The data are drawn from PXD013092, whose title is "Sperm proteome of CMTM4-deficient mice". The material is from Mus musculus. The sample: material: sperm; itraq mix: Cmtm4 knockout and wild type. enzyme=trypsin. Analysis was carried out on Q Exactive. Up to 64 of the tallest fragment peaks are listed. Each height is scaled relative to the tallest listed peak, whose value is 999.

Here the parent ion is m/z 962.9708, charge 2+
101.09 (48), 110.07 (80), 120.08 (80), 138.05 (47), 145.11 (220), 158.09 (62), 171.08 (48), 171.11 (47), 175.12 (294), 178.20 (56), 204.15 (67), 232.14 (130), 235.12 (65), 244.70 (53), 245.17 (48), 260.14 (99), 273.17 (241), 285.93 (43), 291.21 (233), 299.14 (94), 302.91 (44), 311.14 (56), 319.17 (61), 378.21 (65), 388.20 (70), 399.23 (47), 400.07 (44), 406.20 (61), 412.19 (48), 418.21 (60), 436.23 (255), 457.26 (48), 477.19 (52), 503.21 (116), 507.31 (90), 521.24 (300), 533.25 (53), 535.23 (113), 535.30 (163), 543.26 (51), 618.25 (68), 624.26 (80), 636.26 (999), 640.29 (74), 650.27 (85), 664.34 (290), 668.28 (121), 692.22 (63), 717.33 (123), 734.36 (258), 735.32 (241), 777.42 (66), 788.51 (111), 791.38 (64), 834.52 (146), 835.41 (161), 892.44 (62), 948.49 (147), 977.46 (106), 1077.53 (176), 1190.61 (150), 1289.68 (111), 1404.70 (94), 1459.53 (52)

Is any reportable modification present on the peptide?
Yes, the peptide is modified: an iTRAQ 4-plex tag on the N-terminus.

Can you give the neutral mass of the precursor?
M = (m/z − 1.00728) × 2 = 1923.927 Da.

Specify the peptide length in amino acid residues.
Residues: 16.

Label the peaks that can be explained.
* 175.12 = y1+
* 436.23 = y3+
* 734.36 = y6+
* 835.41 = y7+
* 948.49 = y8+
* 1077.53 = y9+
* 1190.61 = y10+
* 1289.68 = y11+
* 1404.70 = y12+
* 232.14 = b1+
* 319.17 = b2+
* 406.20 = b3+
* 521.24 = b4+
* 636.26 = b5+
* 735.32 = b6+
* 977.46 = b8+
* 158.09 = y1-NH3+
* 533.25 = y4-NH3+
* 388.20 = b3-H2O+
* 618.25 = b5-H2O+
* 717.33 = b6-H2O+
* 204.15 = a1+
* 378.21 = a3+
* 299.14 = int PSN
* 120.08 = imm. F
* 145.11 = tag ion

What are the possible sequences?
[iTRAQ4plex]-SSSDDVIELTPSNFNR
Reliability: confident, 99%
Runners-up: none found

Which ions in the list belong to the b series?
b1, b2, b3, b4, b5, b6 and b8.